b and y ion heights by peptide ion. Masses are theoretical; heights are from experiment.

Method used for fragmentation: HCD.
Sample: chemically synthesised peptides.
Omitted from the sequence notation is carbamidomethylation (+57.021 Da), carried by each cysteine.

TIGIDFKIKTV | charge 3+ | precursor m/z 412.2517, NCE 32
118.086:36% y1
215.139:47% b2
219.134:87% y2
272.160:12% b3
294.708:9% y5^2
347.229:72% y3
368.242:54% y6^2
425.755:31% y7^2
460.313:53% y4
482.297:9% y8^2
510.808:52% y9^2
567.350:6% y10^2
588.408:62% y5
735.476:48% y6
850.503:100% y7
1020.609:13% y9

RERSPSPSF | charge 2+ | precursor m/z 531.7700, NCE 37
166.086:40% y1
253.118:21% y2
286.151:15% b2
350.171:100% y3
357.188:29% b6^2
405.714:9% b7^2
449.230:39% b8^2
534.256:12% y5
621.288:8% y6
777.389:26% y7
906.432:22% y8

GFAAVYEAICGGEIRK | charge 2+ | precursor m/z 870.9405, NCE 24
147.113:5% y1
205.097:10% b2
276.134:36% b3
303.214:12% y2
347.171:63% b4
416.298:13% y3
446.240:48% b5
545.341:4% y4
602.362:8% y5
609.303:16% b6
648.324:31% y11^2
659.383:29% y6
697.858:27% y12^2
733.377:27% y13^2
738.346:14% b7
768.896:30% y14^2
797.888:6% b15^2
809.383:22% b8
819.414:66% y7
842.430:5% y15^2
922.467:15% b9
932.498:44% y8
1003.535:59% y9
1082.498:6% b10
1132.578:50% y10
1196.541:3% b12
1295.641:100% y11
1325.583:6% b13
1394.710:25% y12
1438.667:3% b14
1465.747:6% y13
1594.768:3% b15

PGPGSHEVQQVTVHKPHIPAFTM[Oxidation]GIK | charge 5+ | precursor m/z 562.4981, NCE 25
147.113:3% y1
155.081:7% b2
267.127:3% b6^2
331.648:7% b7^2
381.182:2% b8^2
440.733:100% y8^2
445.212:5% b9^2
485.244:1% b14^3
497.276:7% y9^2
498.275:1% y13^3
509.241:18% b10^2
527.943:2% b15^3
533.247:2% b6
558.775:13% b11^2
565.301:2% y5
605.980:15% b17^3
609.299:4% b12^2
614.331:3% y11^2
643.674:67% b18^3
683.375:5% y18^3
712.370:10% y6
716.398:3% y19^3
727.363:4% b14^2
746.908:3% y13^2
759.412:2% y20^3
783.407:7% y7
846.966:5% y15^2
880.460:30% y8
908.466:3% b17^2

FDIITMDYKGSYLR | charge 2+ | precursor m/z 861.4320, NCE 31
175.119:11% y1
263.103:35% b2
376.187:63% b3
443.743:3% y7^2
489.271:6% b4
566.776:7% y9^2
595.320:26% y5
617.300:20% y10^2
673.842:22% y11^2
723.415:16% y6
730.384:24% y12^2
787.898:14% y13^2
886.478:39% y7
1001.505:42% y8
1132.546:36% y9
1233.593:100% y10
1346.677:24% y11

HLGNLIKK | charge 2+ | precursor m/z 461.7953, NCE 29
147.113:87% y1
251.150:97% b2
275.208:66% y2
308.172:4% b3
388.292:9% y3
393.266:1% y7^2
422.215:23% b4
501.376:1% y4
535.299:84% b5
615.419:2% y5
648.383:89% b6
672.440:100% y6
776.478:25% b7
785.524:67% y7

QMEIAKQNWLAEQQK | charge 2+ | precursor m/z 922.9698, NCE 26
260.106:30% b2
275.171:15% y2
389.149:40% b3
403.230:48% y3
502.233:30% b4
532.273:48% y4
573.270:19% b5
603.310:100% y5
636.838:11% y10^2
672.357:34% y11^2
701.365:12% b6
716.394:60% y6
728.899:30% y12^2
793.420:56% y13^2
829.424:16% b7
858.941:17% y14^2
902.473:37% y7
943.467:11% b8
1016.516:62% y8
1129.546:10% b9
1144.575:63% y9
1272.670:59% y10
1313.667:14% b11
1343.707:81% y11
1456.791:16% y12

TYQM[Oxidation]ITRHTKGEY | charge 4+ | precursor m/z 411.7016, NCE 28
182.081:45% y1
265.118:16% b2
299.148:1% y5^2
311.124:1% y2
331.170:1% y8^3
349.840:2% b8^3
367.677:2% y6^2
368.145:1% y3
368.865:1% y9^3
393.177:7% b3
417.877:8% y10^3
445.228:11% b11^3
445.728:5% y7^2
460.563:56% y11^3
488.242:13% b12^3
496.251:44% y8^2
514.917:100% y12^3
524.256:3% b8^2
540.212:4% b4
552.793:32% y9^2
597.288:6% y5
626.311:39% y10^2
667.338:3% b11^2
690.340:17% y11^2
734.347:3% y6

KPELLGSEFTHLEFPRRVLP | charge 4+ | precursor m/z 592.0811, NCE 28
116.071:14% y1
226.155:17% b2
421.916:26% y10^3
442.777:20% y7^2
455.598:23% y11^3
468.282:11% b4
504.621:40% y12^3
507.298:10% y8^2
547.635:14% y13^3
563.840:43% y9^2
576.646:12% y14^3
581.366:11% b5
595.653:11% y15^3
620.322:9% b11^2
632.370:61% y10^2
671.042:17% y17^3
682.893:76% y11^2
714.057:16% y18^3
725.419:12% b7
746.407:100% y19^3
756.428:64% y12^2
820.949:22% y13^2
854.462:29% b8
864.465:12% y14^2
892.976:53% y15^2
949.518:33% y16^2
1006.060:24% y17^2
1070.581:16% y18^2

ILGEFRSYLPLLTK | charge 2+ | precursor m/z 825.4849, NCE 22
147.113:32% y1
248.160:85% y2
361.245:33% y3
571.381:99% y5
619.369:43% y10^2
645.366:51% b11^2
701.908:34% b12^2
712.401:28% y12^2
1079.588:100% b9
1289.725:55% b11
1402.809:50% b12

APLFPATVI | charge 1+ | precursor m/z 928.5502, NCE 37
132.102:1% y1
169.097:100% b2
231.170:4% y2
282.181:45% b3
429.250:16% b4
500.308:9% y5
526.302:5% b5

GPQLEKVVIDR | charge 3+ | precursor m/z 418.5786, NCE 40
155.081:27% b2
175.119:100% y1
283.140:14% b3
290.146:22% y2
365.235:5% y6^2
396.224:6% b4
403.230:61% y3
502.298:87% y4
525.267:2% b5
601.367:43% y5
729.462:15% y6
752.430:2% b7
858.504:13% y7
971.588:2% y8

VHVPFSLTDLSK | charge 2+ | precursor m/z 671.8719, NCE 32
147.113:1% y1
234.145:3% y2
237.135:100% b2
336.203:69% b3
347.229:3% y3
462.256:4% y4
504.274:3% y9^2
553.808:1% y10^2
563.304:5% y5
580.324:1% b5
622.338:3% y11^2
676.388:2% y6
763.420:5% y7
910.488:3% y8
996.515:1% b9
1007.541:88% y9
1106.609:22% y10
1109.599:1% b10

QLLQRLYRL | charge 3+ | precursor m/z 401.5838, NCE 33
132.102:2% y1
242.150:3% b2
288.203:4% y2
355.234:1% b3
360.729:10% y5^2
424.759:100% y6^2
451.266:18% y3
458.274:2% b7^2
481.301:77% y7^2
536.325:1% b8^2
537.843:12% y8^2
564.350:14% y4